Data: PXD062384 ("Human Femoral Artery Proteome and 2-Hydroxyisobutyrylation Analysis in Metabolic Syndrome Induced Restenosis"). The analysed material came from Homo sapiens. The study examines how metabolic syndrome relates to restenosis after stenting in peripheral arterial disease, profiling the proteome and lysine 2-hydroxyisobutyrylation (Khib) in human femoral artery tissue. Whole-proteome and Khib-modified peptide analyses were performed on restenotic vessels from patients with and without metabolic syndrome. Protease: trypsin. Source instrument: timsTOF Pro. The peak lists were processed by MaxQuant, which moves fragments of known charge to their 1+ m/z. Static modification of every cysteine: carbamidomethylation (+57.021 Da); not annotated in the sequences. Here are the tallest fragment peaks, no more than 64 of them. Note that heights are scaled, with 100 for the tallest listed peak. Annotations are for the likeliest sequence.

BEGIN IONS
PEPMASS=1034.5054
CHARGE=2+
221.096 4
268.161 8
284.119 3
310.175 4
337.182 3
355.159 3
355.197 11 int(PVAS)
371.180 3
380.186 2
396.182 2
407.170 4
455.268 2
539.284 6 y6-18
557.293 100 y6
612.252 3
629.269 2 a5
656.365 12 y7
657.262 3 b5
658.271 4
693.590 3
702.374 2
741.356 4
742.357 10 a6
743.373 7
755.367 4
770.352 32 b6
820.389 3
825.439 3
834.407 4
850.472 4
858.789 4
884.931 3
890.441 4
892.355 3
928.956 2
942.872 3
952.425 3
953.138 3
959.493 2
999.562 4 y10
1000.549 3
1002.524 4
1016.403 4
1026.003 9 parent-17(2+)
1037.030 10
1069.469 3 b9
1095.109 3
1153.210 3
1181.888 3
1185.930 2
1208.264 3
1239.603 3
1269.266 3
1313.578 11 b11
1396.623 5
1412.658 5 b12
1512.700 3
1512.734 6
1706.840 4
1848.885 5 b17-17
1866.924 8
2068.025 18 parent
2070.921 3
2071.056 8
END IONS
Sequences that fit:
#1 FNEEHIPDSPFVVPVASPS (90%)
PTMs: none | Molecular formula: C95H138N22O30 | Monoisotopic mass: 2066.9949 Da | Mass error: +0.6 ppm | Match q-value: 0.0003 | Protein: Filamin-A (FLNA, P21333) | Position in protein: 2311-2329 | Taxon: Homo sapiens | Measured neutral mass: 2066.996 Da